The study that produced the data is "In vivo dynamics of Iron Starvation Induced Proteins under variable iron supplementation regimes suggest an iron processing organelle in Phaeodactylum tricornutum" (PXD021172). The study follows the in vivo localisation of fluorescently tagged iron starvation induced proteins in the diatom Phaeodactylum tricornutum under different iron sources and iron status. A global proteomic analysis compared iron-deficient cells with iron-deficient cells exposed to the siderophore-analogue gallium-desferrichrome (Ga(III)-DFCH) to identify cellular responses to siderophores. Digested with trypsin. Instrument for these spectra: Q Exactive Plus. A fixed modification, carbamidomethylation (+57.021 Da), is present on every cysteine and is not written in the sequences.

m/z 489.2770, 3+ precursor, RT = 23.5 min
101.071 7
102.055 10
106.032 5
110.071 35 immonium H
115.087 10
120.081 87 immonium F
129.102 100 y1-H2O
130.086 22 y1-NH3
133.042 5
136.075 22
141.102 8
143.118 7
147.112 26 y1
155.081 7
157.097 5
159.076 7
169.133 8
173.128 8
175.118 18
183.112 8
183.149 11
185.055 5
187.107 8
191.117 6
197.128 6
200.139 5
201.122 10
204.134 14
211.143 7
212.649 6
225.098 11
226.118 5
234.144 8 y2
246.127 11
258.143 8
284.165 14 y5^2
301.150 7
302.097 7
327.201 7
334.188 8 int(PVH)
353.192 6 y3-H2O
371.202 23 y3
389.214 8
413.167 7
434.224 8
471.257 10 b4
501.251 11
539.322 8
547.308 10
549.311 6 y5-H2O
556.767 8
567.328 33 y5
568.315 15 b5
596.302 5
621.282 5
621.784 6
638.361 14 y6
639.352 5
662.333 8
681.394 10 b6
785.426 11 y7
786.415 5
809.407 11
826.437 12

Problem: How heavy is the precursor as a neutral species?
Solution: Take the m/z, subtract 1.00728, multiply what remains by 3, and you get 1464.809 Da.

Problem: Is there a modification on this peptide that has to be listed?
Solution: No.

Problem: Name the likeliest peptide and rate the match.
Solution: IKNDPLFAPVHSK (99%)

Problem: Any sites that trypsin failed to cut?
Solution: After K2; 1 in total.

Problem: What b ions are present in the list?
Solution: b4, b5 and b6.